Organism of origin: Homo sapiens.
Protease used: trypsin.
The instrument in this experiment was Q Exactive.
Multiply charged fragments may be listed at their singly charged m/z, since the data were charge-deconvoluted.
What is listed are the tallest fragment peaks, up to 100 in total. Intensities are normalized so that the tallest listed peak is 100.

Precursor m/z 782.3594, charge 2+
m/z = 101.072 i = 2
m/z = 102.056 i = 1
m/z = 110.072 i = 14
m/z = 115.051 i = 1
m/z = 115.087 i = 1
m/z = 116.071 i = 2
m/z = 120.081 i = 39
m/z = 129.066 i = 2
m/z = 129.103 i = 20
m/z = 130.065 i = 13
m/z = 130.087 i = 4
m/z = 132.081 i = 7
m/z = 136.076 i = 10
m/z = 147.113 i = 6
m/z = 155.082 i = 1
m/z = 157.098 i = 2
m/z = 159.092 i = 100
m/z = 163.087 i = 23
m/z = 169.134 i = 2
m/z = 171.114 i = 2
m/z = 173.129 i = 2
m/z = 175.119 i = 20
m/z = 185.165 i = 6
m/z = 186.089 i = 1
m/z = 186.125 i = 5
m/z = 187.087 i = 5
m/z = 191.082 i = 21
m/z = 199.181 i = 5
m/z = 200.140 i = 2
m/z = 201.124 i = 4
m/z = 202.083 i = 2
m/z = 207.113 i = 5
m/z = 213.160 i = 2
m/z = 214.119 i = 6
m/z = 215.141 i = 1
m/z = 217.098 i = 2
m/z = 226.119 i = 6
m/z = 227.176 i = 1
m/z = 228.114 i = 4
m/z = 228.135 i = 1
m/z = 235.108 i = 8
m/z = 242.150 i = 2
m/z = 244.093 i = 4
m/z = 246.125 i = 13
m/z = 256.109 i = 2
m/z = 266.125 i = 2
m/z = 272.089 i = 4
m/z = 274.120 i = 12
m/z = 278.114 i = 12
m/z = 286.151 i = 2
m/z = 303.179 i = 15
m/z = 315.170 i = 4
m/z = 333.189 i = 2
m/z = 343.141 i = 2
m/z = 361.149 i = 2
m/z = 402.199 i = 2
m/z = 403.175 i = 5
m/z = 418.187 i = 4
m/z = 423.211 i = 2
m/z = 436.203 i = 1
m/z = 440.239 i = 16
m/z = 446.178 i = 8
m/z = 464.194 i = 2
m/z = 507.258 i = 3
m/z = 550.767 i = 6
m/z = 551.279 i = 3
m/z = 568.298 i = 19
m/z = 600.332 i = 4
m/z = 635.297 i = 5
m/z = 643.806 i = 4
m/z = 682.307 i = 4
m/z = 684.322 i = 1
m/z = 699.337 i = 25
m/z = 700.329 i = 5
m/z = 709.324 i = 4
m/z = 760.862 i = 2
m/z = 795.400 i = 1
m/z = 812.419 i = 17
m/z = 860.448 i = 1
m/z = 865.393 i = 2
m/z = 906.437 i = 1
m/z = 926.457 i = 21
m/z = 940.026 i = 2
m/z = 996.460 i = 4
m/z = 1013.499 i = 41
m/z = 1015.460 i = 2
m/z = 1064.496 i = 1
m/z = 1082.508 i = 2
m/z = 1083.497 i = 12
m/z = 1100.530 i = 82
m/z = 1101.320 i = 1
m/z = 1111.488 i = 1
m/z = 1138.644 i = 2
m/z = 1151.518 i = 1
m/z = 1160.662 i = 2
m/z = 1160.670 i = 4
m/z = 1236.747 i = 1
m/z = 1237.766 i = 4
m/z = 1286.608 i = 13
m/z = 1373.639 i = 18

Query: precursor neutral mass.
M = (m/z − 1.00728) × 2 = 1562.704 Da.

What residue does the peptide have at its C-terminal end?
That is arginine (R).

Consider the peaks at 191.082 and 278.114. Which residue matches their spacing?
The gap is 87.032, which matches serine (S), residue mass 87.032.

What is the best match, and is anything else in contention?
[+43.0058]-FSWSSNLMQHQR
ID confidence: 90%

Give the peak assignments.
imm Q: 101.07
imm H: 110.07
imm F: 120.08
imm W: 159.09
a1: 163.09
y1: 175.12
b1: 191.08
NL-CO internal: 200.14
SN internal: 202.08
NL internal: 228.14
SW-CO internal: 246.13
SW-H2O internal: 256.11
QH internal: 266.13
SW internal: 274.12
b2: 278.11
y2-NH3: 286.15
y2: 303.18
SNL internal: 315.17
SWS-H2O internal: 343.14
SWS internal: 361.15
SSNL internal: 402.20
y3-NH3: 423.21
a3: 436.20
y3: 440.24
b3-H2O: 446.18
b3: 464.19
y8++: 507.26
y9++: 550.77
y4: 568.30
y10-NH3++: 635.30
y10++: 643.81
y5-NH3: 682.31
y5: 699.34
y6-NH3: 795.40
y6: 812.42
b7: 865.39
y7: 926.46
y8-NH3: 996.46
y8: 1013.50
y9-H2O: 1082.51
y9-NH3: 1083.50
y9: 1100.53
y10: 1286.61
y11: 1373.64

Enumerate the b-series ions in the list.
b1, b2, b3 and b7.